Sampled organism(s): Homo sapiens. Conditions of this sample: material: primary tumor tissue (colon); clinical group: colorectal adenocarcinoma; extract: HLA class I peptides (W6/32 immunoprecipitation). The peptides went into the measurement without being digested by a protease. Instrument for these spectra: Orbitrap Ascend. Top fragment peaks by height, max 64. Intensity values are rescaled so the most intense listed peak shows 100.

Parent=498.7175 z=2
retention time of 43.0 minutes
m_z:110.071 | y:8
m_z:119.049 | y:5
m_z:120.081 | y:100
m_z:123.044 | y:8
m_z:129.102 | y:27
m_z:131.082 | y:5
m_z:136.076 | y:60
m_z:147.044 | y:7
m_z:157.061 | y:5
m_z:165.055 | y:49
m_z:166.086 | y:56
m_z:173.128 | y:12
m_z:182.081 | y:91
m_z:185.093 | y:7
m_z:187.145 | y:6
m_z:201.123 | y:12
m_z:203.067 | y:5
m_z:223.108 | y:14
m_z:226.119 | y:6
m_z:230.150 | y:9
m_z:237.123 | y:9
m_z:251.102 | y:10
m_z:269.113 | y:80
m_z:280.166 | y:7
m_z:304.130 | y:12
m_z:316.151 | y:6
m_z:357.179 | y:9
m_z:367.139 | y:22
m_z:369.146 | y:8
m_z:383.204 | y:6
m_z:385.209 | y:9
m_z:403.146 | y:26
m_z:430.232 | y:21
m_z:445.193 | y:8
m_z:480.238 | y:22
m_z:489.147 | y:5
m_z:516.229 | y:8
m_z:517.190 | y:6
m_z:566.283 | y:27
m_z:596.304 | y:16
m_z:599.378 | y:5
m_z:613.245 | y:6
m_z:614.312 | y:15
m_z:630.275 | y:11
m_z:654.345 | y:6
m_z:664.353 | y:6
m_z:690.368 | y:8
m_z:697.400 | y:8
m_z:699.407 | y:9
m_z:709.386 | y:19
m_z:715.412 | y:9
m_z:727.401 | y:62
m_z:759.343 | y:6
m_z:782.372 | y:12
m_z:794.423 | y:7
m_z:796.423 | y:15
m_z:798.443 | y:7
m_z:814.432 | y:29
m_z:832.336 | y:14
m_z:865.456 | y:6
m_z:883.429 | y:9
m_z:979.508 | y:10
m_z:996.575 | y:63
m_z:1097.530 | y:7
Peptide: ISDEANSNF [99%]
PTMs: none; Intensity explained: 19%; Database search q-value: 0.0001; Precursor neutral mass: 995.420 Da; Order not shown by the fragments: I1-S2, S7-N8
Marked peaks: [(120.08, "imm. F"), (166.09, "y1"), (173.13, "a2"), (201.12, "b2"), (316.15, "b3"), (445.19, "b4"), (516.23, "b5"), (613.25, "b6-NH3"), (630.28, "b6")]